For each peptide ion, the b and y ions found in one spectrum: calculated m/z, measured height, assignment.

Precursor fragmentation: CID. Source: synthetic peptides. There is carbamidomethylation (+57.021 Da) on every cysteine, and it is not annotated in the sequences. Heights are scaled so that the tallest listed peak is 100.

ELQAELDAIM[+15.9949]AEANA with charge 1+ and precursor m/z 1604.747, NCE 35
622.250;6% "y6"
684.356;4% "b6"
735.334;8% "y7"
799.383;7% "b7"
806.371;5% "y8"
870.420;31% "b8"
921.398;8% "y9"
983.504;69% "b9"
1034.482;10% "y10"
1130.540;41% "b10"
1163.525;6% "y11"
1201.577;61% "b11"
1234.562;7% "y12"
1330.620;100% "b12"
1362.621;9% "y13"
1401.657;97% "b13"
1475.705;3% "y14"
1515.700;97% "b14"

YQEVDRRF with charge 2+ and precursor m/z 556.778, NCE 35
166.086;2% "y1"
292.129;35% "b2"
322.187;11% "y2"
346.696;12% "y5^2"
411.217;5% "y6^2"
421.172;21% "b3"
474.238;41% "b7^2"
475.246;8% "y7^2"
478.288;100% "y3"
520.240;13% "b4"
635.267;44% "b5"
692.384;2% "y5"
791.368;5% "b6"
821.426;2% "y6"
947.469;2% "b7"
949.485;1% "y7"

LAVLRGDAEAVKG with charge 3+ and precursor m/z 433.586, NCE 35
185.128;15% "b2"
284.197;2% "b3"
363.219;1% "b7^2"
374.240;4% "y4"
397.281;1% "b4"
398.737;2% "b8^2"
451.738;4% "y9^2"
463.259;1% "b9^2"
498.777;3% "b10^2"
503.282;2% "y5"
508.280;16% "y10^2"
548.311;4% "b11^2"
557.814;100% "y11^2"
574.320;1% "y6"
593.333;43% "y12^2"
612.359;2% "b12^2"

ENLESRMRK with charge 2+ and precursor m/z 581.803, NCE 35
244.093;2% "b2"
339.197;12% "y5^2"
357.177;1% "b3"
434.254;2% "y3"
460.261;2% "y7^2"
486.219;3% "b4"
508.751;54% "b8^2"
517.282;19% "y8^2"
573.251;100% "b5"
677.388;3% "y5"
729.353;3% "b6"
860.393;2% "b7"
1016.494;2% "b8"
1033.557;2% "y8"

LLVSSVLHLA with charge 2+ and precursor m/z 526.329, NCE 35
203.139;4% "y2"
227.175;42% "b2"
326.244;14% "b3"
340.198;13% "y3"
413.276;18% "b4"
425.263;6% "b8^2"
453.282;26% "y4"
469.787;3% "y9^2"
481.805;39% "b9^2"
500.308;5% "b5"
552.350;10% "y5"
599.376;11% "b6"
639.382;15% "y6"
712.460;7% "b7"
726.414;57% "y7"
825.483;100% "y8"
849.519;18% "b8"
938.567;2% "y9"

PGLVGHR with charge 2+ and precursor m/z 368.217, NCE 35
155.081;49% "b2"
175.119;47% "y1"
234.638;2% "y4^2"
268.166;88% "b3"
281.161;2% "b6^2"
291.180;17% "y5^2"
312.178;21% "y2"
319.690;20% "y6^2"
369.199;1% "y3"
424.255;23% "b5"
468.268;100% "y4"
561.314;26% "b6"
581.352;46% "y5"
638.373;58% "y6"

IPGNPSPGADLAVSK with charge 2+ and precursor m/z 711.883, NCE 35
234.145;6% "y2"
333.213;4% "y3"
382.208;22% "b4"
404.250;3% "y4"
429.240;4% "y9^2"
479.261;1% "b5"
517.334;21% "y5"
521.282;10% "y11^2"
566.293;9% "b6"
578.304;5% "y12^2"
632.361;3% "y6"
655.341;100% "y14^2"
703.398;12% "y7"
760.420;3% "y8"
791.405;1% "b9"
857.473;42% "y9"
906.432;23% "b10"
944.505;10% "y10"
1019.516;4% "b11"
1041.557;81% "y11"
1090.553;9% "b12"
1155.600;3% "y12"
1189.621;13% "b13"
1212.622;12% "y13"
1276.653;3% "b14"
1309.675;1% "y14"

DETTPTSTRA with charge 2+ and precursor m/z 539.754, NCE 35
245.077;12% "b2"
246.156;2% "y2"
316.672;5% "y6^2"
346.124;7% "b3"
347.204;3% "y3"
367.196;2% "y7^2"
417.719;4% "y8^2"
434.236;3% "y4"
447.172;19% "b4"
482.241;2% "y9^2"
495.230;8% "b9^2"
632.336;100% "y6"
645.273;2% "b6"
732.305;1% "b7"
733.384;17% "y7"
834.432;20% "y8"

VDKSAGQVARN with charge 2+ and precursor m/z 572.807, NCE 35
289.162;8% "y2"
343.198;8% "b3"
343.677;2% "b7^2"
360.199;23% "y3"
430.230;17% "b4"
459.267;20% "y4"
465.759;78% "y9^2"
501.267;37% "b5"
506.780;71% "b10^2"
523.273;20% "y10^2"
558.288;7% "b6"
587.326;6% "y5"
644.347;86% "y6"
686.347;10% "b7"
715.385;100% "y7"
785.415;20% "b8"
802.417;63% "y8"
856.452;6% "b9"
930.512;1% "y9"

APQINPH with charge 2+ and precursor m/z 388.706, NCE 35
156.077;13% "y1"
169.097;8% "b2"
253.130;12% "y2"
297.156;4% "b3"
304.661;13% "y5^2"
353.188;100% "y6^2"
367.172;16% "y3"
410.240;6% "b4"
480.257;20% "y4"
524.283;4% "b5"
608.315;22% "y5"
621.336;2% "b6"
705.368;1% "y6"

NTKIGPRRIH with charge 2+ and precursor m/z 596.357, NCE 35
216.098;2% "b2"
269.161;4% "y2"
344.193;4% "b3"
368.222;2% "y6^2"
424.764;4% "y7^2"
425.262;11% "y3"
457.277;11% "b4"
462.280;31% "b8^2"
488.812;14% "y8^2"
514.298;8% "b5"
518.822;100% "b9^2"
539.336;9% "y9^2"
581.363;10% "y4"
678.416;4% "y5"
735.437;5% "y6"
767.452;8% "b7"
923.553;5% "b8"
1036.637;4% "b9"

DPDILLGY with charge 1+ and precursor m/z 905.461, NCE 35
328.114;6% "b3"
441.198;10% "b4"
465.271;5% "y4"
554.282;39% "b5"
578.355;1% "y5"
667.366;100% "b6"
724.388;57% "b7"

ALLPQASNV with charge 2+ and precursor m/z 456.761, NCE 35
185.128;17% "b2"
232.129;5% "y2"
298.213;42% "b3"
319.161;22% "y3"
390.198;20% "y4"
395.265;2% "b4"
518.257;3% "y5"
523.324;21% "b5"
594.361;32% "b6"
615.310;100% "y6"
681.393;7% "b7"
728.394;6% "y7"
795.436;11% "b8"

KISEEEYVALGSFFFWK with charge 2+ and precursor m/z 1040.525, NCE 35
333.192;8% "y2"
458.261;3% "b4"
480.261;13% "y3"
516.271;2% "y8^2"
551.790;2% "y9^2"
587.304;6% "b5"
610.314;1% "b11^2"
627.329;11% "y4"
682.856;1% "y11^2"
716.346;12% "b6"
774.397;12% "y5"
861.429;21% "y6"
874.432;1% "b15^2"
879.409;19% "b7"
918.451;99% "y7"
919.935;38% "y15^2"
967.472;6% "b16^2"
976.477;3% "y16^2"
978.478;53% "b8"
1031.535;42% "y8"
1049.515;12% "b9"
1102.572;100% "y9"
1162.599;54% "b10"
1201.641;45% "y10"
1219.620;11% "b11"
1306.652;7% "b12"
1364.704;36% "y11"
1453.721;9% "b13"
1493.746;21% "y12"
1600.789;13% "b14"
1622.789;11% "y13"
1747.858;17% "b15"
1751.832;4% "y14"
1838.864;20% "y15"
1933.937;4% "b16"
1951.948;5% "y16"